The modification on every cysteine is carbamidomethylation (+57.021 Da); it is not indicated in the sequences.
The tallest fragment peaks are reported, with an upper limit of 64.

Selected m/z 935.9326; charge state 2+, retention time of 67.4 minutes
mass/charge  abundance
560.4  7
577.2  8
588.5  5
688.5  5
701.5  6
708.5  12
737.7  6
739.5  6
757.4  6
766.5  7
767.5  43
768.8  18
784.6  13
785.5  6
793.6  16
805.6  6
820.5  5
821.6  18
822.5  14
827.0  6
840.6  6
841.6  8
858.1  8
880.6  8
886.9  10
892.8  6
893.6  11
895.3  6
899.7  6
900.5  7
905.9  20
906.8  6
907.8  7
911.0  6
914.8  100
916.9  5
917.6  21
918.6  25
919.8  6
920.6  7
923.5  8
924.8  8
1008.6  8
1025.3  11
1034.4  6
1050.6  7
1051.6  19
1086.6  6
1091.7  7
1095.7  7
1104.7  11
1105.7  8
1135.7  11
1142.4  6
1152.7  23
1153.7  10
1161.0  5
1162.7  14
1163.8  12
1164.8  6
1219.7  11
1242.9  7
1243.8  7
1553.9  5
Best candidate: FLDDDLTDDIMCVK[Carbamyl]K
ID confidence: 0.80
Alternatives: FLDDDLTDDIMCVKK[Carbamyl] 0.05
The peaks do not settle the modification site.
From protein: Alpha-lactalbumin (LALBA, P00711)
Location: 99-113
Protein's organism: Bos taurus
Assignments (best match): y7-18 918.6, y9 1152.7, y8 1051.6, y6 821.6, y5 708.5, y9 iso1 1153.7, b9 1050.6, y4-17 560.4, b6-18 701.5, y7-18 iso1 919.8, b7 820.5, b13 1553.9

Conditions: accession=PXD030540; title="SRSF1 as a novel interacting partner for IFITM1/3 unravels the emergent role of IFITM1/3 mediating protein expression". Sample origin: Homo sapiens. Proteins were proteolysed with trypsin. The measurements used LTQ Orbitrap Elite as the mass spectrometer and CID for fragmentation. The fragment scans are low resolution (about ±0.5 m/z).